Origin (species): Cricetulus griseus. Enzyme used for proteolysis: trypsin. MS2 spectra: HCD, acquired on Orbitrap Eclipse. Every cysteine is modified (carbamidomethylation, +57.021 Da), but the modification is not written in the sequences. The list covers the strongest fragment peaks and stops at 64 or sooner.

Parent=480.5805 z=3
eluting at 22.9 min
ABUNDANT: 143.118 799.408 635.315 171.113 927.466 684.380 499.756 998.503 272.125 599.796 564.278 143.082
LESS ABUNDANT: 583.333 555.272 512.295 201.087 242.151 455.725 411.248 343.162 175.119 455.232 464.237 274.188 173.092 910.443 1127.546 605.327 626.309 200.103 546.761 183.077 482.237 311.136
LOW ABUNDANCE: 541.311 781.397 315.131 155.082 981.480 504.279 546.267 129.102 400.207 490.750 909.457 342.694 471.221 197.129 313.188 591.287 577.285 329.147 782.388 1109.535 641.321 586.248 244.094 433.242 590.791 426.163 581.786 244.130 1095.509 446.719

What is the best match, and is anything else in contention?
- AVAAEAQDTATHVR [near certain, 99%]

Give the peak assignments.
ion	m/z
internal AA	143.082
a2	143.118
internal TA-H2O	155.082
b2	171.113
internal TA	173.092
y1	175.119
internal AE-H2O	183.077
internal AQ	200.103
internal AE	201.087
b3	242.151
internal QD	244.094
internal AAE	272.125
y2	274.188
internal EAQ-H2O	311.136
b4	313.188
internal AQD	315.131
internal EAQ	329.147
y6^2+	342.694
internal AAEA	343.162
y7^2+	400.207
y3	411.248
y8-H2O^2+	455.232
y8-NH3^2+	455.725
y8^2+	464.237
y9-H2O^2+	490.750
y9^2+	499.756
y4	512.295
y10-H2O^2+	555.272
y10^2+	564.278
y5	583.333
y11-H2O^2+	590.791
y11-NH3^2+	591.287
y11^2+	599.796
y12-H2O^2+	626.309
y12^2+	635.315
b7	641.321
y6	684.380
y7-H2O	781.397
y7-NH3	782.388
y7	799.408
y8-H2O	909.457
y8	927.466
y9-NH3	981.480
y9	998.503
y10-H2O	1109.535
y10	1127.546